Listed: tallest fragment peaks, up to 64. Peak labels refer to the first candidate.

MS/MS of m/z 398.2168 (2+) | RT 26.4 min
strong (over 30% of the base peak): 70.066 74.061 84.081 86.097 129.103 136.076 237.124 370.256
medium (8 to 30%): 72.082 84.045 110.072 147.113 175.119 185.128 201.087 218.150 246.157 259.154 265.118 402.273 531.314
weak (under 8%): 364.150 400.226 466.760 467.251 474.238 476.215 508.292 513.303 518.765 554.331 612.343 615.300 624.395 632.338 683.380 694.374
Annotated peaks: 147.113 is y1; 218.150 is y2; 402.273 is y4; 531.314 is y5; 694.374 is y6; 265.118 is b2; 129.103 is y1-H2O; 513.303 is y5-H2O; 74.061 is a1; 237.124 is a2; 185.128 is AI internal; 201.087 is EA internal; 364.150 is YEA internal; 84.045 is imm(E-H2O); 84.081 is imm(K-NH3); 86.097 is imm(L/I); 136.076 is imm(Y)
ID: TYEAIAK
Probability correct: 0.99
Elemental formula: C36H58N8O12
Precursor error: +2.0 ppm
Backbone bonds with an ion: 5 of 6
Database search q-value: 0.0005
From protein: E3 ubiquitin-protein ligase TRIM35 (Trim35, Q8C006)
Position in protein: 168-174
Organism: Mus musculus
Order taken from the database: A4-I5

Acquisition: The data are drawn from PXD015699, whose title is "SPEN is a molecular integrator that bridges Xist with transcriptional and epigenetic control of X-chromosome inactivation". organism=Mus musculus. Recorded for this sample: material: nuclear extract; extract: GFP-trap immunoprecipitate. The digest was prepared with trypsin. Acquisition details: instrument Q Exactive HF-X, fragmentation HCD.